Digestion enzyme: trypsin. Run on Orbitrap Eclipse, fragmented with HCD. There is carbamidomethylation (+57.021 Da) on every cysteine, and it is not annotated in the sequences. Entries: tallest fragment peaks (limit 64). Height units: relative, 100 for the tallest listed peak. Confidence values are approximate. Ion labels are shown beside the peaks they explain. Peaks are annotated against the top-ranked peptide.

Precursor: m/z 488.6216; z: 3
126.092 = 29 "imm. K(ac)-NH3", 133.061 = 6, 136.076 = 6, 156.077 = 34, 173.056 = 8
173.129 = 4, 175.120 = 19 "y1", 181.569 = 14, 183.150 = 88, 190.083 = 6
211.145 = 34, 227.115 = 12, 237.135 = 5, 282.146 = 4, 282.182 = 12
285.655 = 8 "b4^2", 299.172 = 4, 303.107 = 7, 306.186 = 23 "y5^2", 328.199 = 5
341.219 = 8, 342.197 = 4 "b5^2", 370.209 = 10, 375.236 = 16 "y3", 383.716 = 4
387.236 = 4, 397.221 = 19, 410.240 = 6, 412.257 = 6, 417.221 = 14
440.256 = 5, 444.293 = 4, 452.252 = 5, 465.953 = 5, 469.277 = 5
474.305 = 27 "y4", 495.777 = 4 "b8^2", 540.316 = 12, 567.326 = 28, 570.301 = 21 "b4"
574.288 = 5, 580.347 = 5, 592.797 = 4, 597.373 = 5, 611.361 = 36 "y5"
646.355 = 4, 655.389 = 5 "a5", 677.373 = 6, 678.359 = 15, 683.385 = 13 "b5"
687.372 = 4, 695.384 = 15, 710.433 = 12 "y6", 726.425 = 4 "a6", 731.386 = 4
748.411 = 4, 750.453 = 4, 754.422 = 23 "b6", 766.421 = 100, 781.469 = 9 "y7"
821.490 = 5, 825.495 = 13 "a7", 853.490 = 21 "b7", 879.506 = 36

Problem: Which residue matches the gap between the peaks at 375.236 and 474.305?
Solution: The gap equals 99.069 and corresponds to valine (V), which has a residue mass of 99.068.

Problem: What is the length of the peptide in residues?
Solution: 12 residues in total.

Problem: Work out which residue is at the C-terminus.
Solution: R = arginine.

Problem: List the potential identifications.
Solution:
- RNEK[Acetyl]IAVHVTVR, almost certain, 99%

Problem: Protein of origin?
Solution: Large ribosomal subunit protein uL5A (RPL11A, P0C0W9), residues 61 to 72 (not unique: other genes encoding it, 1).

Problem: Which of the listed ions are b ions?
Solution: b4, b5, b6, b7 and b8.